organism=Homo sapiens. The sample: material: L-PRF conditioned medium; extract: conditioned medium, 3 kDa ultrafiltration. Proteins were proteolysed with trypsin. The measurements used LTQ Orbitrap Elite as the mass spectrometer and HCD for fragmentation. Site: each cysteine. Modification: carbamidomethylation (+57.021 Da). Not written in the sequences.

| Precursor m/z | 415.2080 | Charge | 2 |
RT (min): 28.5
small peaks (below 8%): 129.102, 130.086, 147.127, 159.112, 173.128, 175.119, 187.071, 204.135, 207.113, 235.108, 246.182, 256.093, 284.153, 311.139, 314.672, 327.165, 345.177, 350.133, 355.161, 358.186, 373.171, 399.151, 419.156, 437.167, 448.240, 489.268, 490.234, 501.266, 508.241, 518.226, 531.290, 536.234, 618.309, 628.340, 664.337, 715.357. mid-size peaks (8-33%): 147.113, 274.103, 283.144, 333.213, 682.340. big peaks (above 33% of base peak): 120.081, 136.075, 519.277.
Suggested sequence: FYDSLGK (probable)
Molecular formula: C39H56N8O12; Theoretical neutral mass: 828.4018 Da; Intensity explained: 74%; From protein: Nesprin-1 (SYNE1, Q8NF91); Position in protein: 827-833; Species: Homo sapiens; Neutral mass: 828.401 Da; Stretches of unproven order: D3-L5
What each peak is: 120.081 = immonium F, 129.102 = y_1-H2O, 130.086 = y_1-NH3, 136.075 = immonium Y, 147.113 = y_1, 204.135 = y_2, 283.144 = a_2, 311.139 = b_2, 373.171 = int(DSLG), 501.266 = y_5-H2O, 519.277 = y_5, 682.340 = y_6